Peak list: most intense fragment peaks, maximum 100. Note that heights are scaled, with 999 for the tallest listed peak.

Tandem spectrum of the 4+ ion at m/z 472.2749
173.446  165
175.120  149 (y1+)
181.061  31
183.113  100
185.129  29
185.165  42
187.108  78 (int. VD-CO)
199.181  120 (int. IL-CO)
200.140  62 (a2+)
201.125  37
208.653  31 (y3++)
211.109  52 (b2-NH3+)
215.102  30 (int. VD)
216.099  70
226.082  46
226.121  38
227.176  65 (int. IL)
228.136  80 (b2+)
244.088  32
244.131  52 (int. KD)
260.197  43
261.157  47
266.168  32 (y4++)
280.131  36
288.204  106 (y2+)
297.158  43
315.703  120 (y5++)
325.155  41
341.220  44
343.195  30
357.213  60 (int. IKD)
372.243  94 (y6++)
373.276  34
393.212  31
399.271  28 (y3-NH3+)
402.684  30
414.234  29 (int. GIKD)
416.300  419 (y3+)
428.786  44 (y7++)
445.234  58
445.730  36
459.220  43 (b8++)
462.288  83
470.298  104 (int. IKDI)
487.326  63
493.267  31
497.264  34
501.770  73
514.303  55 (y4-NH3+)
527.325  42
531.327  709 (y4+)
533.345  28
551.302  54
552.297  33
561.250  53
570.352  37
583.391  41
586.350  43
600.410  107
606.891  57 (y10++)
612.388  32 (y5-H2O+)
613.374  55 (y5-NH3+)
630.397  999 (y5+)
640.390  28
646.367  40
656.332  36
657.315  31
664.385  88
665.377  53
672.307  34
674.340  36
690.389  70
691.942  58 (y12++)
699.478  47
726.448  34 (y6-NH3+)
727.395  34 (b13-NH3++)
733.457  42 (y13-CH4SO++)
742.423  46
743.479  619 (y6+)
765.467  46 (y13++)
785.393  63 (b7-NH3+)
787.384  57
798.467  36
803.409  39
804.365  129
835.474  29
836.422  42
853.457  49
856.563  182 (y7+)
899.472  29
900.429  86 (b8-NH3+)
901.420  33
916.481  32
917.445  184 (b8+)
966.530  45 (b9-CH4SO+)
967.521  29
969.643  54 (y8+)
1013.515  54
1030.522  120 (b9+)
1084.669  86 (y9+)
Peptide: LNEM[Oxidation]GIKDILIVDKLR (confidence 99%)
Mods: oxidation on M4
Precursor mass error: -0.1 ppm
Share of listed intensity explained: 65%
Taxon: Fusobacterium nucleatum
Precursor neutral mass: 1885.070 Da

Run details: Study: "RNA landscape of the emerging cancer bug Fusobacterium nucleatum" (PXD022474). In terms of species, the sample is from Fusobacterium nucleatum subsp. nucleatum ATCC 23726. Conditions of this sample: strain: ATCC 23726. Digestion protease: trypsin. Measured on Orbitrap Fusion (HCD).